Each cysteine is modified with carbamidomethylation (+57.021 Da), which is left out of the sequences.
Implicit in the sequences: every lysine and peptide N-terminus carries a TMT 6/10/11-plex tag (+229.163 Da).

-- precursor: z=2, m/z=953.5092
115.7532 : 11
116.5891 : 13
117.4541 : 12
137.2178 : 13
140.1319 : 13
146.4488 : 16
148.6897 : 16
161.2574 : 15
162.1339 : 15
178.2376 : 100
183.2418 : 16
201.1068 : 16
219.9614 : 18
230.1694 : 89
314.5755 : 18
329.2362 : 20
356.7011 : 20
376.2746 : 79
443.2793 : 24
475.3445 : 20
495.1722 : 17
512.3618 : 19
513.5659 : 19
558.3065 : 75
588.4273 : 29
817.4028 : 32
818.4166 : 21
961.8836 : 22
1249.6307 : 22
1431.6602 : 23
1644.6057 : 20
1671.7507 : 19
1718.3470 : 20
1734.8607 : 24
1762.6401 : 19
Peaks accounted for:
376.2746,y1+
475.3445,y2+
588.4273,y3+
1249.6307,y9+
329.2362,b1+
443.2793,b2+
558.3065,b3+
817.4028,b5+
1431.6602,b11+
230.1694,intact tag
Call: VNDVCSNGQDLVK
ID confidence: almost certain, 99%
Chemical formula: C74[13C]8H138N20[15N]2O27S; Precursor error: +0.4 ppm; Taxon: Felis catus; Measured neutral mass: 1905.004 Da

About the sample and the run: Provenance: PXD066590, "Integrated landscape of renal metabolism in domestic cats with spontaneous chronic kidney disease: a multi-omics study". This sample is of Felis catus origin. Conditions of this sample: material: kidney cortex. Enzyme: trypsin. What were the spectra measured on? Orbitrap Fusion Lumos.